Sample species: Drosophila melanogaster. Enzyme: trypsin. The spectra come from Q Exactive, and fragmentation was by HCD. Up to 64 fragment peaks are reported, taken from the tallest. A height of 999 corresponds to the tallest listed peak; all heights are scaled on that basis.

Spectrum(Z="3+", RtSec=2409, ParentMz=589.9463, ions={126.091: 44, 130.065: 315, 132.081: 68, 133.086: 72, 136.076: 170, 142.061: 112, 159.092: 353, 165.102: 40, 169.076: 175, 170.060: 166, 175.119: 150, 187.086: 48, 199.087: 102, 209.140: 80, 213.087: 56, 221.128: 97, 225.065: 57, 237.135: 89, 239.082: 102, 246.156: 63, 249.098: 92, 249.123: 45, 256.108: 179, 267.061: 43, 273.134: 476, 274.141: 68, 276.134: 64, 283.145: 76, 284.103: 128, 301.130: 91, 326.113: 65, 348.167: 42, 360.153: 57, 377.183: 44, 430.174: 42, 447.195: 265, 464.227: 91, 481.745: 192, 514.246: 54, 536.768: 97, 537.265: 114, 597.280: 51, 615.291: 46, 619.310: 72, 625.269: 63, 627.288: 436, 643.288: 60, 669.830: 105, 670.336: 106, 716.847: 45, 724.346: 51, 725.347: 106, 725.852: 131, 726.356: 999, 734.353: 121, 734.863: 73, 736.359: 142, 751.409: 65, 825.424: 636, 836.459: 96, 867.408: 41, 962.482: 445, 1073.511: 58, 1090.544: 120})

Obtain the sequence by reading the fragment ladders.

In neutral form, the 3+ precursor at m/z 589.9463 has a mass of 1766.817 Da.

Here is the y series, read from the C-terminus and starting from water plus a proton (19.018):
y1 175.119: +156.101 = R
y2 246.156: +71.037 = A
y ion 464.227: +218.071 = tentatively A + M(+15.99), or M + S, order unknown
y ion 627.288: +163.061 = Y
y ion 726.356: +99.068 = V
y ion 825.424: +99.068 = V
y ion 962.482: +137.058 = H
y ion 1090.544: +128.062 = Q
From: last y ion; to: whole peptide (MH+); difference: 677.28 = a gap, left open

The b series goes from the N-terminus, and its starting value is a proton (1.007):
b2 301.130: +300.123 = tentatively H + Y, or N + W, order unknown
b3 430.174: +129.044 = E

b 430.174 plus y 1090.544 differs from the neutral mass plus two protons by 248.11 = tentatively F + T, order unknown

Sequence with mass gaps: <300.123>E<248.11>QHVVY<218.071>AR.

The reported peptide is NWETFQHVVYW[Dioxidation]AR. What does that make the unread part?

The gap of 300.123 is NW, calculated 300.122.
The gap of 248.11 is TF, calculated 248.116.
The gap of 218.071 is W[Dioxidation], calculated 218.069.
The peptide's calculated mass is 1766.817 Da.

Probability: 0.90
Peak identities: y5+ at 726.356 | y6+ at 825.424 | a2+ at 273.134 | y7+ at 962.482 | y4+ at 627.288 | imm(W) at 159.092 | y3-NH3+ at 447.195 | y7++ at 481.745 | imm(Y) at 136.076 | y1+ at 175.119 | y11-H2O++ M+1 at 725.852 | b2-NH3+ at 284.103 | y11++ at 734.353 | y8+ at 1090.544 | y8-NH3++ at 537.265 | y10++ M+1 at 670.336 | y11-H2O++ at 725.347 | y10++ at 669.830 | int(TF-CO) at 221.128 | y3+ at 464.227 | b2+ at 301.130 | int(HV) at 237.135 | int(HV-CO) at 209.140 | y9++ at 619.310 | int(FQ) at 276.134 | y2+ at 246.156 | y8-NH3+ at 1073.511 | int(TF) at 249.123 | int(TFQ) at 377.183 | b3+ at 430.174